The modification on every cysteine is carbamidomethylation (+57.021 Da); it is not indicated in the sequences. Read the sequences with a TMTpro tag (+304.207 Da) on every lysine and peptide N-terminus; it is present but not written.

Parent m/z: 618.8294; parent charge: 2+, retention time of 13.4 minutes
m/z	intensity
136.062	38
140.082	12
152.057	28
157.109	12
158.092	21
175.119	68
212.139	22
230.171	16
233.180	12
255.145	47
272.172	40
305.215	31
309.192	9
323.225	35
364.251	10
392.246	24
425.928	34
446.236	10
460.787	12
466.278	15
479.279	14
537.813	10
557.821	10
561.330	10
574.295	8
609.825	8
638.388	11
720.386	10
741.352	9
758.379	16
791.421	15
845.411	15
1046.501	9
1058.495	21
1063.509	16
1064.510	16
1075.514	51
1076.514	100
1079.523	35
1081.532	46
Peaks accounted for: 175.119 is y1 | 272.172 is y2 | 446.236 is y4 | 574.295 is y6 | 758.379 is y8 | 845.411 is y9 | 392.246 is b1 | 479.279 is b2 | 720.386 is b5 | 791.421 is b6 | 157.109 is y1-H2O | 158.092 is y1-NH3 | 255.145 is y2-NH3 | 741.352 is y8-NH3 | 364.251 is a1 | 609.825 is parent-H2O(2+) | 305.215 is whole tag
Peptide call: SSPSGASSPR
Estimated probability: 99%
Mods: only the fixed ones; Elemental formula: C44[13C]7H86N14[15N]2O19; Calculated mass: 1235.6431 Da; Precursor neutral mass: 1235.644 Da

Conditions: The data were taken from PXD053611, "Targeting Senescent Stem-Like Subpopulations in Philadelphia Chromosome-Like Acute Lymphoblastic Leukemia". Taxonomy: Mus musculus. Sample conditions: run type: fraction series; material: leukemia cells from xenograft; health: CRLF2-rearranged Ph-like B-cell acute lymphoblastic leukemia; treatment: ruxolitinib in vivo; extract: TiO2 phosphopeptide enrichment; mixed channels: ruxolitinib 0, 3, 7, 28, 56 days in two xenograft models; fraction: 12. Enzymatic digestion was performed using trypsin. Data were collected with HCD fragmentation on Q Exactive HF.